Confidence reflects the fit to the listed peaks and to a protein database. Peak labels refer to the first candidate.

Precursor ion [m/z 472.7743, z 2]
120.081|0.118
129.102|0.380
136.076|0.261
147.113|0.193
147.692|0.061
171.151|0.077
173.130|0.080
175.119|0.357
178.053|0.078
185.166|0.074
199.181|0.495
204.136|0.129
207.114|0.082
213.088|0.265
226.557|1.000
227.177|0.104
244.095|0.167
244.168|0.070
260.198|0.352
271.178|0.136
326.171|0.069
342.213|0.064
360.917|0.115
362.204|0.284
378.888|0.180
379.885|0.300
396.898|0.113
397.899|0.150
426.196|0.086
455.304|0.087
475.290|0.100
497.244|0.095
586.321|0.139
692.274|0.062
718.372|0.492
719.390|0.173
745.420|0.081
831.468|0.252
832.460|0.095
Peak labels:
  147.113 y1+
  204.136 y2+
  362.204 y4+
  475.290 y5+
  718.372 y7+
  831.468 y8+
  227.177 b2+
  129.102 y1-H2O+
  586.321 y6-NH3+
  199.181 a2+
Possible identities:
- ILDQISAGK - 99%
Mods: none | Monoisotopic mass: 943.5338 Da | Mass error: +0.2 ppm | Protein match: Uncharacterized protein (FOMPIDRAFT_1126211, S8FAD6) | Measured neutral mass: 943.534 Da

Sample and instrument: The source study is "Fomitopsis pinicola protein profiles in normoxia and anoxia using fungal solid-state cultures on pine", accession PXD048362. The sample comes from Fomitopsis pinicola. Digestion enzyme: trypsin. Mass spectrometer: Orbitrap Exploris 480.